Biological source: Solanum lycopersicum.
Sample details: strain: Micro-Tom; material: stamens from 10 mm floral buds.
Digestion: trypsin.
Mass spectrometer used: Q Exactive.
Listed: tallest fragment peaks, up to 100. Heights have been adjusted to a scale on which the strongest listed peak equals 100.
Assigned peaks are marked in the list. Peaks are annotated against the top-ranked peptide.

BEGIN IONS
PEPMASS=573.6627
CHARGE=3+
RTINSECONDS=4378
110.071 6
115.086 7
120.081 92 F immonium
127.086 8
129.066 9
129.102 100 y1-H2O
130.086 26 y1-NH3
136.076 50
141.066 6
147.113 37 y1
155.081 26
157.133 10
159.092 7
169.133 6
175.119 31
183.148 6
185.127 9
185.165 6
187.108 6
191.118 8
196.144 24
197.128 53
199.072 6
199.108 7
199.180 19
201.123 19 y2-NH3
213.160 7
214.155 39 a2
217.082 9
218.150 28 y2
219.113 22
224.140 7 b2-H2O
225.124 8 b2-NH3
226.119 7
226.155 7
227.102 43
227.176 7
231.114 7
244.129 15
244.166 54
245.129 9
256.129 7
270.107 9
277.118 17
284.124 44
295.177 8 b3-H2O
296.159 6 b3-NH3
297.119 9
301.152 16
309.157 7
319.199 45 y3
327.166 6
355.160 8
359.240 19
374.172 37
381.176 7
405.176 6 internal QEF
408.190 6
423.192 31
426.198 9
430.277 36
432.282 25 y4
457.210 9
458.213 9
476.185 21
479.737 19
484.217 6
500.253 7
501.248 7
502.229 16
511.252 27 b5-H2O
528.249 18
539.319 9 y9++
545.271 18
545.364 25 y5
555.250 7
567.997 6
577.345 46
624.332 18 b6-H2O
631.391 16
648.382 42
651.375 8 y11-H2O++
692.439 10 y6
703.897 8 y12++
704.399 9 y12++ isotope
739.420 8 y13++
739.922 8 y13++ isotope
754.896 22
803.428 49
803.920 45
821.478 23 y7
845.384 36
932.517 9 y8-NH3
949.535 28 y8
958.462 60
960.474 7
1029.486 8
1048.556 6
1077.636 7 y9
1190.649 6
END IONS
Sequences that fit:
1. QLASELKQEFLITAK (0.99)
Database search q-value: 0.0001
Protein: Peptidase M1 alanyl aminopeptidase C-terminal domain-containing protein (A0A3Q7HW79)
Organism: Solanum lycopersicum
Residues whose order the peaks leave open: Q1-L2, S4-L6